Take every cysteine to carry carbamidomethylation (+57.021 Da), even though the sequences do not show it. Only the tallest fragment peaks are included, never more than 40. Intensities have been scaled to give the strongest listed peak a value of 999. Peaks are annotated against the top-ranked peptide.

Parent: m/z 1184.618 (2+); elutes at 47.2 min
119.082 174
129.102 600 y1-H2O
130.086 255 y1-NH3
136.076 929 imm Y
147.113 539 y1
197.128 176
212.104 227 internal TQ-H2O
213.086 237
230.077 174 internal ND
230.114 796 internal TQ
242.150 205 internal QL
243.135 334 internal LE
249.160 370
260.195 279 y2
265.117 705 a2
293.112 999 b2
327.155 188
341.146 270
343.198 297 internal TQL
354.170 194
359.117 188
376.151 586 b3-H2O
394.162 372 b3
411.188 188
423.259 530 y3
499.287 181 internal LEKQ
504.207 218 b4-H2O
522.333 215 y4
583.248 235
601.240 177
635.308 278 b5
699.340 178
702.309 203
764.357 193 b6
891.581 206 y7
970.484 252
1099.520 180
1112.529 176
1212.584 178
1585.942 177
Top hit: YETQLELNDELEKQIVYLK
Reliability: 99%
PTMs: none
Formula: C107H170N24O36
Calculated mass: 2367.2210 Da
Intensity explained: 71%
Bonds covered: 9 of 18

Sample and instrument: Experimental condition: run type: standard. Ion dissociation was performed by HCD. The peptides are synthetic standards.